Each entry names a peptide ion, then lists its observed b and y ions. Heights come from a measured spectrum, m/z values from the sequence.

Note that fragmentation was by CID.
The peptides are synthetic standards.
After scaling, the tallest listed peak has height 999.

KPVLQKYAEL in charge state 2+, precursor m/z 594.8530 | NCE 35
m/z 226.1550; abundance 182; ann b2
m/z 261.1445; abundance 61; ann y2
m/z 312.1736; abundance 91; ann y5^2+
m/z 325.2234; abundance 182; ann b3
m/z 332.1816; abundance 61; ann y3
m/z 347.7342; abundance 121; ann b6^2+
m/z 429.2658; abundance 151; ann b7^2+
m/z 438.3075; abundance 394; ann b4
m/z 464.7844; abundance 272; ann b8^2+
m/z 482.2791; abundance 91; ann y8^2+
m/z 495.2449; abundance 272; ann y4
m/z 529.3057; abundance 999; ann b9^2+
m/z 530.8055; abundance 848; ann y9^2+
m/z 566.3661; abundance 545; ann b5
m/z 623.3399; abundance 242; ann y5
m/z 694.4610; abundance 303; ann b6
m/z 751.3985; abundance 242; ann y6
m/z 857.5244; abundance 182; ann b7
m/z 864.4825; abundance 484; ann y7
m/z 928.5615; abundance 333; ann b8
m/z 963.5510; abundance 303; ann y8
m/z 1060.6038; abundance 545; ann y9

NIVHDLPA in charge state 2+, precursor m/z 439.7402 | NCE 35
m/z 187.1077; abundance 569; ann y2
m/z 228.1343; abundance 80; ann b2
m/z 300.1918; abundance 10; ann y3
m/z 327.2027; abundance 20; ann b3
m/z 346.6899; abundance 30; ann b6^2+
m/z 382.7187; abundance 20; ann y7^2+
m/z 395.2163; abundance 310; ann b7^2+
m/z 552.2776; abundance 20; ann y5
m/z 579.2885; abundance 20; ann b5
m/z 651.3461; abundance 270; ann y6
m/z 692.3726; abundance 999; ann b6

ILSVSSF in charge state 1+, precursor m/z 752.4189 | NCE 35
m/z 227.1754; abundance 175; ann b2
m/z 253.1183; abundance 158; ann y2
m/z 314.2074; abundance 210; ann b3
m/z 340.1503; abundance 315; ann y3
m/z 413.2758; abundance 543; ann b4
m/z 439.2187; abundance 403; ann y4
m/z 500.3079; abundance 631; ann b5
m/z 526.2507; abundance 999; ann y5
m/z 587.3399; abundance 719; ann b6
m/z 639.3348; abundance 105; ann y6

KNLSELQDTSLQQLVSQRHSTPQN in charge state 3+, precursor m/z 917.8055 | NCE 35
m/z 286.6556; abundance 10; ann b5^2+
m/z 342.1590; abundance 10; ann y6^2+
m/z 343.1976; abundance 30; ann b6^2+
m/z 356.2292; abundance 40; ann b3
m/z 358.1721; abundance 220; ann y3
m/z 420.2096; abundance 30; ann y7^2+
m/z 443.2613; abundance 20; ann b4
m/z 459.2198; abundance 40; ann y4
m/z 484.2389; abundance 10; ann y8^2+
m/z 515.2642; abundance 10; ann b9^2+
m/z 527.7549; abundance 80; ann y9^2+
m/z 546.2518; abundance 30; ann y5
m/z 558.7802; abundance 20; ann b10^2+
m/z 572.3038; abundance 40; ann b5
m/z 577.2891; abundance 10; ann y10^2+
m/z 615.3223; abundance 30; ann b11^2+
m/z 633.8311; abundance 10; ann y11^2+
m/z 679.3515; abundance 60; ann b12^2+
m/z 683.3107; abundance 70; ann y6
m/z 685.3879; abundance 80; ann b6
m/z 697.8604; abundance 60; ann y12^2+
m/z 743.3808; abundance 90; ann b13^2+
m/z 761.8896; abundance 30; ann y13^2+
m/z 799.9229; abundance 120; ann b14^2+
m/z 813.4465; abundance 110; ann b7
m/z 818.4317; abundance 90; ann y14^2+
m/z 839.4119; abundance 70; ann y7
m/z 849.4570; abundance 50; ann b15^2+
m/z 861.9478; abundance 130; ann y15^2+
m/z 892.9731; abundance 100; ann b16^2+
m/z 928.4734; abundance 100; ann b8
m/z 957.0024; abundance 10; ann b17^2+
m/z 967.4704; abundance 100; ann y8
m/z 969.9850; abundance 130; ann y17^2+
m/z 1029.5211; abundance 50; ann b9
m/z 1034.0143; abundance 70; ann y18^2+
m/z 1035.0529; abundance 180; ann b18^2+
m/z 1054.5024; abundance 170; ann y9
m/z 1090.5564; abundance 190; ann y19^2+
m/z 1103.5824; abundance 240; ann b19^2+
m/z 1116.5531; abundance 90; ann b10
m/z 1147.0984; abundance 350; ann b20^2+
m/z 1153.5708; abundance 140; ann y10
m/z 1155.0776; abundance 90; ann y20^2+
m/z 1197.6222; abundance 999; ann b21^2+
m/z 1198.5936; abundance 320; ann y21^2+
m/z 1229.6372; abundance 50; ann b11
m/z 1246.1486; abundance 210; ann b22^2+
m/z 1255.1357; abundance 200; ann y22^2+
m/z 1266.6549; abundance 20; ann y11
m/z 1310.1779; abundance 20; ann b23^2+
m/z 1312.1571; abundance 320; ann y23^2+
m/z 1357.6958; abundance 50; ann b12
m/z 1394.7135; abundance 20; ann y12
m/z 1485.7544; abundance 20; ann b13
m/z 1522.7721; abundance 10; ann y13
m/z 1697.9069; abundance 10; ann b15

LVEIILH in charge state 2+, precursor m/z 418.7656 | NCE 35
m/z 156.0768; abundance 20; ann y1
m/z 213.1598; abundance 370; ann b2
m/z 269.1608; abundance 30; ann y2
m/z 342.2024; abundance 70; ann b3
m/z 362.2236; abundance 10; ann y6^2+
m/z 382.2449; abundance 60; ann y3
m/z 455.2864; abundance 30; ann b4
m/z 495.3289; abundance 130; ann y4
m/z 568.3705; abundance 20; ann b5
m/z 624.3715; abundance 999; ann y5
m/z 723.4399; abundance 30; ann y6

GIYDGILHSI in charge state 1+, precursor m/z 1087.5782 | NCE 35
m/z 356.1928; abundance 140; ann y3
m/z 449.2031; abundance 10; ann b4
m/z 469.2769; abundance 110; ann y4
m/z 506.2245; abundance 10; ann b5
m/z 582.3610; abundance 20; ann y5
m/z 619.3086; abundance 80; ann b6
m/z 639.3824; abundance 250; ann y6
m/z 732.3926; abundance 110; ann b7
m/z 754.4094; abundance 90; ann y7
m/z 869.4516; abundance 999; ann b8
m/z 917.4727; abundance 140; ann y8
m/z 956.4836; abundance 819; ann b9

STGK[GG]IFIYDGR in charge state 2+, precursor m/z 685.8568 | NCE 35
m/z 232.1404; abundance 180; ann y2
m/z 301.1689; abundance 10; ann b5^2+
m/z 347.1674; abundance 120; ann y3
m/z 385.6952; abundance 10; ann y6^2+
m/z 431.2451; abundance 10; ann b7^2+
m/z 488.2463; abundance 260; ann b4
m/z 510.2307; abundance 659; ann y4
m/z 563.3062; abundance 130; ann y8^2+
m/z 591.8170; abundance 569; ann y9^2+
m/z 601.3304; abundance 480; ann b5
m/z 623.3148; abundance 360; ann y5
m/z 642.3408; abundance 50; ann y10^2+
m/z 748.3988; abundance 210; ann b6
m/z 770.3832; abundance 999; ann y6
m/z 861.4828; abundance 430; ann b7
m/z 883.4672; abundance 639; ann y7
m/z 1024.5463; abundance 120; ann b8
m/z 1139.5731; abundance 140; ann b9
m/z 1182.6266; abundance 40; ann y9
m/z 1196.5946; abundance 10; ann b10

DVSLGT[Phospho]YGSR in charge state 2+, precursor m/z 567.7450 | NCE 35
m/z 175.1190; abundance 20; ann y1
m/z 215.1026; abundance 160; ann b2
m/z 262.1510; abundance 30; ann y2
m/z 302.1347; abundance 90; ann b3
m/z 319.1725; abundance 150; ann y3
m/z 415.2187; abundance 50; ann b4
m/z 417.1813; abundance 30; ann y7^2+
m/z 460.6973; abundance 999; ann y8^2+
m/z 472.2402; abundance 90; ann b5
m/z 482.2358; abundance 120; ann y4
m/z 510.2315; abundance 150; ann y9^2+
m/z 653.2542; abundance 20; ann b6
m/z 663.2498; abundance 80; ann y5
m/z 720.2712; abundance 509; ann y6
m/z 816.3175; abundance 30; ann b7
m/z 833.3553; abundance 160; ann y7
m/z 873.3390; abundance 10; ann b8
m/z 920.3873; abundance 380; ann y8

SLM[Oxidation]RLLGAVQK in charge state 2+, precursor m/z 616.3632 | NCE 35
m/z 275.1714; abundance 285; ann y2
m/z 374.2398; abundance 143; ann y3
m/z 502.2984; abundance 714; ann y5
m/z 543.3104; abundance 143; ann b10^2+
m/z 730.4280; abundance 571; ann b6
m/z 858.4866; abundance 571; ann b8
m/z 957.5550; abundance 999; ann b9
m/z 1085.6135; abundance 571; ann b10